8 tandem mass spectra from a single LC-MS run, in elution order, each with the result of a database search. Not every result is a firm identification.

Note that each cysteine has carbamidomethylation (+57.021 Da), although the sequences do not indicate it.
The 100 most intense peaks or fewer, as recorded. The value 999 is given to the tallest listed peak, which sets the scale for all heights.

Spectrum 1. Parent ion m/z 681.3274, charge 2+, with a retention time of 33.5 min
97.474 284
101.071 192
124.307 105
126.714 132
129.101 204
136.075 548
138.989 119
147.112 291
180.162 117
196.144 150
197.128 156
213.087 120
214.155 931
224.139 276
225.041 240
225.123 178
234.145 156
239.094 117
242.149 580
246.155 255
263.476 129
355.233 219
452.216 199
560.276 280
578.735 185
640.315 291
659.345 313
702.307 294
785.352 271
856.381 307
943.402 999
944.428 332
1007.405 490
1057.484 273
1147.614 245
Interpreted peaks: 147.112 y1; 234.145 y2; 452.216 y4; 702.307 y6; 1007.405 y9; 242.149 b2; 355.233 b3; 1057.484 b9; 129.101 y1-H2O; 785.352 y7-CH4SO; 856.381 y8-CH4SO; 224.139 b2-H2O; 225.123 b2-NH3; 101.071 a1; 214.155 a2; 136.075 Imm-Y
Potential peptides:
* QLLSAM(+15.99)SYM(+15.99)ASK: 0.85

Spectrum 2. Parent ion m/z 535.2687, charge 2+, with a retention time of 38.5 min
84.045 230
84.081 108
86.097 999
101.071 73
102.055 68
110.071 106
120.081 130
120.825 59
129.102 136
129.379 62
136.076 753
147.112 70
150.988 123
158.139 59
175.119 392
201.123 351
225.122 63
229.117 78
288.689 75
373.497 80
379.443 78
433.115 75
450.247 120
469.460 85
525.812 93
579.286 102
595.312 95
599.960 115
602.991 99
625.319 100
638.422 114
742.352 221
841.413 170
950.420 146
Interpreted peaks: 175.119 y1; 450.247 y3; 579.286 y4; 742.352 y5; 841.413 y6; 229.117 b2; 102.055 a1; 201.123 a2; 84.045 Imm-E-H2O; 101.071 Imm-Q; 120.081 Imm-F; 136.076 Imm-Y
Potential peptides:
* EVVYEQFR: 0.90

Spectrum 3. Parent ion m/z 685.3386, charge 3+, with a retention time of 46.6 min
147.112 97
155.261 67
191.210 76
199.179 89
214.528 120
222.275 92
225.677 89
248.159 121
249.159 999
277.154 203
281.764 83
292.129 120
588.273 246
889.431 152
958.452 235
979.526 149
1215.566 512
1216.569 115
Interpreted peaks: 147.112 y1; 248.159 y2; 958.452 y8; 1215.566 y11; 889.431 y16++; 277.154 b2; 249.159 a2; 292.129 YQ internal; 1216.569 y11 M+1
Potential peptides:
* YISAYQISGLHCNGEITK: 0.90

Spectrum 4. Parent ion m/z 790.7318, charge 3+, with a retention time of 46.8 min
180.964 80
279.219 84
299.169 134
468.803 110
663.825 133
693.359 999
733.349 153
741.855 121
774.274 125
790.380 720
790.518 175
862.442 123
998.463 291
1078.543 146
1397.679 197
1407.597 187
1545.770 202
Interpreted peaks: 733.349 y7; 998.463 y9; 663.825 y12++; 1397.679 y13; 299.169 b3
Potential peptides:
* VAQSLNNVFATNIHQASQNADK: 0.60

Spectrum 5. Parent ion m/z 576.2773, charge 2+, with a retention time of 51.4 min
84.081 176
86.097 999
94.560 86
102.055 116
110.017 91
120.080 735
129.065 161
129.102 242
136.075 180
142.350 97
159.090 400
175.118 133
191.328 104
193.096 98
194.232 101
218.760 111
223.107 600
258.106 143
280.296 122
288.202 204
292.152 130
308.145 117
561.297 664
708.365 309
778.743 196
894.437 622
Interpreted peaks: 175.118 y1; 288.202 y2; 561.297 y5; 708.365 y6; 894.437 y7; 258.106 b2; 102.055 a1; 86.097 Imm-L/I; 120.080 Imm-F; 159.090 Imm-W
Potential peptides:
* EQWFGSEIR: 0.85

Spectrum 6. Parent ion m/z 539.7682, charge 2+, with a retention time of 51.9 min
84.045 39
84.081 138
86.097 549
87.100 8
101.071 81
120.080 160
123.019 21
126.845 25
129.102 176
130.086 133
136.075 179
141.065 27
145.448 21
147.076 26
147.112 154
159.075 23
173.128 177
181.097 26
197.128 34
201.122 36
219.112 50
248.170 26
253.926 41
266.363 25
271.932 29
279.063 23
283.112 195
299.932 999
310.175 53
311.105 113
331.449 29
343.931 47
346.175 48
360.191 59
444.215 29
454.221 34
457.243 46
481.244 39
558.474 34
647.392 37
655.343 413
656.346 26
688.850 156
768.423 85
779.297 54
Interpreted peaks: 147.112 y1; 310.175 y2; 457.243 y3; 655.343 y5; 768.423 y6; 311.105 b2; 129.102 y1-H2O; 130.086 y1-NH3; 360.191 b3-CH4SO; 283.112 a2; 346.175 PTF internal; 84.081 Imm-K-NH3; 86.097 Imm-L/I; 120.080 Imm-F; 136.075 Imm-Y; 87.100 Imm-L/I M+1; 656.346 y5 M+1
Potential peptides:
* M(+15.99)YLPTFYK: 0.85

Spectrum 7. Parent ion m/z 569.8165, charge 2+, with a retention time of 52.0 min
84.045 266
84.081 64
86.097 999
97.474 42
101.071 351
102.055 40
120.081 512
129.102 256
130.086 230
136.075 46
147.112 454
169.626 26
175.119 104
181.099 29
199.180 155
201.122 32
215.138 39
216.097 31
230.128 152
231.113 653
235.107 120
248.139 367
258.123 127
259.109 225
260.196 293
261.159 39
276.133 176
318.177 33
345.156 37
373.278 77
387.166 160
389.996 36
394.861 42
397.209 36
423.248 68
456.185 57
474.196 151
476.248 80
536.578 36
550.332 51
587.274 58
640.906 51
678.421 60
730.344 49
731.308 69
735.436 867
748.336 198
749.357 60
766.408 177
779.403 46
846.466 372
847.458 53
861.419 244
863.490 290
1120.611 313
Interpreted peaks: 147.112 y1; 260.196 y2; 373.278 y3; 678.421 y6; 735.436 y7; 863.490 y8; 276.133 b2; 129.102 y1-H2O; 130.086 y1-NH3; 846.466 y8-NH3; 423.248 y8-H2O++; 258.123 b2-H2O; 259.109 b2-NH3; 387.166 b3-NH3; 748.336 b7-H2O; 861.419 b8-H2O; 101.071 a1; 248.139 a2; 216.097 GGT internal; 261.159 FL internal; 84.045 Imm-Q-NH3; 84.081 Imm-K-NH3; 86.097 Imm-L/I; 120.081 Imm-F
Potential peptides:
* QFQGGTFLIK: 0.95

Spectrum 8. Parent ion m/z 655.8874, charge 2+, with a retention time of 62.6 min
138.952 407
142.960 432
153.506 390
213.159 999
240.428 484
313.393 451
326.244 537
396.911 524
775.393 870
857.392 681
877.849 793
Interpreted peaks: 775.393 y7; 213.159 b2; 326.244 b3
Potential peptides:
* VLLPILNSEQGK: 0.80

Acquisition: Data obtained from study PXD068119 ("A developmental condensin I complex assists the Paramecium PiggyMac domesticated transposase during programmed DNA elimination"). Sampled organism(s): Paramecium tetraurelia. The proteins had been digested by trypsin. The mass spectrometer was timsTOF Pro 2.